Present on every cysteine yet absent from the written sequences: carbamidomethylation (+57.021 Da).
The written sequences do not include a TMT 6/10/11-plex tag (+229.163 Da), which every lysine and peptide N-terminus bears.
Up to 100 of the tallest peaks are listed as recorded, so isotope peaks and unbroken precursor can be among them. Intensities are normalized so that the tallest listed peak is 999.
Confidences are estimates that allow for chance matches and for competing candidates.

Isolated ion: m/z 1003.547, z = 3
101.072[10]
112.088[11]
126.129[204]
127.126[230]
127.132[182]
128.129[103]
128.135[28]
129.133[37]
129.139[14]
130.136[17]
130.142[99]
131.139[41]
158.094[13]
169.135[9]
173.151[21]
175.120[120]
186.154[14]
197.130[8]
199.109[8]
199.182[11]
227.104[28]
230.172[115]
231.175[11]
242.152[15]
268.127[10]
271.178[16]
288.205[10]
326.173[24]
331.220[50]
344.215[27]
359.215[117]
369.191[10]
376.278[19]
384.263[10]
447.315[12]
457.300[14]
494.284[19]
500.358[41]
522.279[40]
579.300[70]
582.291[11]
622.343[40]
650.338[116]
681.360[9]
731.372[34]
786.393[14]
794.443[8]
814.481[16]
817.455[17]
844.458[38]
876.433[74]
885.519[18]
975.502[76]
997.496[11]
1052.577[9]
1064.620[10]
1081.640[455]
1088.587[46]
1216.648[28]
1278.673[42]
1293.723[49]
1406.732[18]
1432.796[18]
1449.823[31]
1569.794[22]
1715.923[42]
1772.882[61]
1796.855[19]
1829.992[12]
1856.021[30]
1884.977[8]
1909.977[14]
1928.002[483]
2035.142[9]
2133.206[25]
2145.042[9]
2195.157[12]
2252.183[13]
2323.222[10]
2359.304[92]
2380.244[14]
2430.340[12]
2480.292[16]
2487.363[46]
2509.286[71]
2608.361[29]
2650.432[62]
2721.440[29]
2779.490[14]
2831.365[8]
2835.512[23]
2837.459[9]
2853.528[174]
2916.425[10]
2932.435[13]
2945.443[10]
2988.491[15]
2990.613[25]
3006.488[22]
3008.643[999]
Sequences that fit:
#1 EYGAPEVLQLTERPDPVAGAGEVLIR	99%
Modified residues: only the fixed ones | Elemental formula: C131[13C]4H219N34[15N]O42 | Monoisotopic mass: 3007.6181 Da | Backbone bonds with an ion: 20 of 25 | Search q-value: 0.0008 | From protein: NAD(P)H-quinone oxidoreductase (H16_A1046, Q0KCT3) | Neutral mass: 3007.619 Da
Peak labels:
Q immonium: 101.072
R-NH3 immonium: 112.088
tag reporter: 126.129
tag reporter: 127.126
tag reporter: 127.132
tag reporter: 128.129
tag reporter: 128.135
tag reporter: 129.133
tag reporter: 129.139
tag reporter: 130.136
tag reporter: 130.142
tag reporter: 131.139
y1-NH3+: 158.094
PV-CO internal: 169.135
y1+: 175.120
PV internal: 197.130
PE-CO internal: 199.109
PE internal: 227.104
whole tag: 230.172
whole tag isotope: 231.175
LQ internal: 242.152
y2-NH3+: 271.178
y2+: 288.205
PEV internal: 326.173
a1+: 331.220
b1+: 359.215
RPD internal: 369.191
y3-NH3+: 384.263
a2+: 494.284
y4+: 500.358
b2+: 522.279
b3+: 579.300
a4+: 622.343
b4+: 650.338
y8+: 814.481
b6+: 876.433
y9+: 885.519
b7+: 975.502
y11-NH3+: 1064.620
y11+: 1081.640
b8+: 1088.587
b9+: 1216.648
y13+: 1293.723
y14-NH3+: 1432.796
y14+: 1449.823
b13+: 1715.923
b15-H2O+: 1909.977
b15+: 1928.002
y20+: 2133.206
b18+: 2195.157
b19+: 2252.183
b20+: 2323.222
y22+: 2359.304
b21+: 2380.244
y23+: 2430.340
y24+: 2487.363
b22+: 2509.286
b23+: 2608.361
y25+: 2650.432
b24+: 2721.440
precursor+: 3008.643

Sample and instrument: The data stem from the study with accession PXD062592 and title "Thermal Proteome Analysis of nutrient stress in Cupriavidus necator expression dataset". The sample was sourced from Cupriavidus necator H16. Digestion enzyme: trypsin. MS used: Q Exactive. Note that fragments of known charge are reported as if singly charged.